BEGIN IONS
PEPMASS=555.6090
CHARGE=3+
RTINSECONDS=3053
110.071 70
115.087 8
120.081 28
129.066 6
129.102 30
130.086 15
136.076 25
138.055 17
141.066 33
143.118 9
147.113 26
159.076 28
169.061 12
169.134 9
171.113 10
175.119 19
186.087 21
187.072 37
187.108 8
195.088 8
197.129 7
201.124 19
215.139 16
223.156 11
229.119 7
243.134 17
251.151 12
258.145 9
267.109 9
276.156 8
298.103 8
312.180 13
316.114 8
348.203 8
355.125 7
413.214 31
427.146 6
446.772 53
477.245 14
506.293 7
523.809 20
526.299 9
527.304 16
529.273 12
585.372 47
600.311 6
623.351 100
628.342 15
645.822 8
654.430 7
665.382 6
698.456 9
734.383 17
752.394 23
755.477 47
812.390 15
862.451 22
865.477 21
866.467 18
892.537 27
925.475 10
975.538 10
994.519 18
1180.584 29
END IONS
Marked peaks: 110.071 (H immonium), 129.102 (y1-H2O), 130.086 (y1-NH3), 147.113 (y1), 159.076 (a2), 169.061 (b2-H2O), 187.072 (b2), 258.145 (y2-H2O), 276.156 (y2), 298.103 (internal GEE-H2O), 312.180 (y5++), 316.114 (internal GEE), 348.203 (internal PLH), 413.214 (y3), 477.245 (internal EPLH), 526.299 (y4), 623.351 (y5), 645.822 (y11-H2O++), 734.383 (y6-H2O), 752.394 (y6), 865.477 (y7), 994.519 (y8), 1180.584 (y10)
Putative peptide: ADLGQGEELEPLHEK
ID confidence: high
Mods: none
Formula: C71H113N19O27
Calculated mass: 1663.8053 Da
Taxon: Dehalobacter restrictus
Precursor neutral mass: 1663.805 Da
Cleavage: one end was not made by the enzyme
Order taken from the database: A1-D2, L3-Q5, G6-E7

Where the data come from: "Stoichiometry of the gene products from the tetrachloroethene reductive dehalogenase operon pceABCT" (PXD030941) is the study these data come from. The material is from Dehalobacter restrictus. Cleaved with trypsin. Fragmentation was carried out by HCD, with Orbitrap Exploris 480 as the instrument.